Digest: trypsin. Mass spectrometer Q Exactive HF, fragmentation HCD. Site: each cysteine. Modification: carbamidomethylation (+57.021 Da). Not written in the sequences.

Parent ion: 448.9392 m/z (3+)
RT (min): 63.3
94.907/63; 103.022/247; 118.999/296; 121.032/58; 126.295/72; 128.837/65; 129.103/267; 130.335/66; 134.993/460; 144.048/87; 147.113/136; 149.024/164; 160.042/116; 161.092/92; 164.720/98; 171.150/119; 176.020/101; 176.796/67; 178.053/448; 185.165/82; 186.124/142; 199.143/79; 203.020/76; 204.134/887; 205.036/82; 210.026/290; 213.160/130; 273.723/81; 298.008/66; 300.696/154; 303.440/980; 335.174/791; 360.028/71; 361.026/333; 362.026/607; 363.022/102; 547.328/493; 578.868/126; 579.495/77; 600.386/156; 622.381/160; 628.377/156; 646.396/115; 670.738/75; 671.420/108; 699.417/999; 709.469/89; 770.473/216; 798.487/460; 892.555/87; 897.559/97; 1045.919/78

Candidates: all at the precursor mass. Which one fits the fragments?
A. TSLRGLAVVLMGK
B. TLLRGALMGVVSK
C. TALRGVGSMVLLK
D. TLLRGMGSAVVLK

Selected: A, TSLRGLAVVLMGK.

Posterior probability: 99%
Ion assignments:
  129.103 y1-H2O
  147.113 y1
  161.092 a2
  186.124 y2-H2O
  204.134 y2
  335.174 y3
  547.328 y5
  578.868 y11(2+)
  600.386 a6
  622.381 y12(2+)
  628.377 b6
  646.396 y6
  671.420 a7
  699.417 b7
  798.487 b8
  897.559 b9